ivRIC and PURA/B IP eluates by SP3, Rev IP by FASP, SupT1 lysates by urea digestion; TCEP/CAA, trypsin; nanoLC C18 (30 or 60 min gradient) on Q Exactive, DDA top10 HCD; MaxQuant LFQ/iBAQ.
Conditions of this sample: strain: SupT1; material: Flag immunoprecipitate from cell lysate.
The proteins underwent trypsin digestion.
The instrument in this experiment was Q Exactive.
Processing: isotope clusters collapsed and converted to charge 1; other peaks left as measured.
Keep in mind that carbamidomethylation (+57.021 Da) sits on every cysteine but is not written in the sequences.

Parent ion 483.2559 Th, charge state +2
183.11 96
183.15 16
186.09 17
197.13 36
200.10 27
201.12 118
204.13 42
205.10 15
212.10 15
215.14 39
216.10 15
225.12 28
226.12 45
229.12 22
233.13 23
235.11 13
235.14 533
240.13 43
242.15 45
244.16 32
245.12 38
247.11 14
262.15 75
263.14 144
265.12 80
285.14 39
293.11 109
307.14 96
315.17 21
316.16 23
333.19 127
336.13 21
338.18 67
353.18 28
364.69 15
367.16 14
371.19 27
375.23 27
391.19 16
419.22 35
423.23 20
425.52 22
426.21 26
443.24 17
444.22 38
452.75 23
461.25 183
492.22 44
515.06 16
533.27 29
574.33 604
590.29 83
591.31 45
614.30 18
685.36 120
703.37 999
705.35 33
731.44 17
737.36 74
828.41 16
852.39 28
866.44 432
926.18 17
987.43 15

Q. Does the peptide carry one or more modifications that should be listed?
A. No, none to report.

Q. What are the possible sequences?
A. {"VYELQASR": "99%"}

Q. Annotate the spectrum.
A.
- 200.10: internal QA
- 235.14: a(2)
- 242.15: internal LQ
- 262.15: y(2)
- 263.14: b(2)
- 265.12: internal YE-CO
- 293.11: internal YE
- 316.16: y(3)-NH3
- 333.19: y(3)
- 353.18: internal ELQ-H2O
- 371.19: internal ELQ
- 443.24: y(4)-H2O
- 444.22: y(4)-NH3
- 461.25: y(4)
- 574.33: y(5)
- 685.36: y(6)-H2O
- 703.37: y(6)
- 866.44: y(7)

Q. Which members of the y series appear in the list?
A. y2, y3, y4, y5, y6 and y7.

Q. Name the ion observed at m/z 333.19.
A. The signal at m/z 333.19 is annotated y(3): the last 3 residues (ASR), charge 1+.

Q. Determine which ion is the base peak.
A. The peak at m/z 703.37 comes from y(6), that is, the last 6 residues (ELQASR), charge 1+.

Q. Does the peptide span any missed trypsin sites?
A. None.